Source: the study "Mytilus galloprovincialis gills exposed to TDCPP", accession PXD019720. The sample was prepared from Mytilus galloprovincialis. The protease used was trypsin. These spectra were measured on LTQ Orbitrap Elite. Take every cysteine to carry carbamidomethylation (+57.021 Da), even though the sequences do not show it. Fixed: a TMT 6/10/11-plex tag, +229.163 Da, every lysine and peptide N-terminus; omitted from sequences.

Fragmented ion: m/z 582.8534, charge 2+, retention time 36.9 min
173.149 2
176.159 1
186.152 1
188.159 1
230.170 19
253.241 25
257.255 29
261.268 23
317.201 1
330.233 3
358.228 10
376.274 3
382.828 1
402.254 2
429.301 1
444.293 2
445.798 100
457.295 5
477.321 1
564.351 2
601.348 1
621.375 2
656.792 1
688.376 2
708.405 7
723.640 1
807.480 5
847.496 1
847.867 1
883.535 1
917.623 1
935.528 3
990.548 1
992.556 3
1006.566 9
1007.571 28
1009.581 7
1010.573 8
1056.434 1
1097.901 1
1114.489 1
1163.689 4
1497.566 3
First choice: QVSGSTK
Match probability: 90%
Mods: only the fixed ones | Elemental formula: C44[13C]8H91N11[15N]2O16 | Calculated monoisotopic mass: 1163.6916 Da | Cleavages seen: 6 of 6 | Source protein: Golgin subfamily B member 1 (MGAL_10B045670, A0A8B6HSS0) | Protein's organism: Mytilus galloprovincialis | Measured neutral mass: 1163.692 Da | Order taken from the database: none
Explained peaks: 376.274 (y1); 477.321 (y2); 564.351 (y3); 621.375 (y4); 708.405 (y5); 807.480 (y6); 358.228 (b1); 457.295 (b2); 601.348 (b4); 688.376 (b5); 330.233 (a1); 429.301 (a2); 230.170 (tag ion)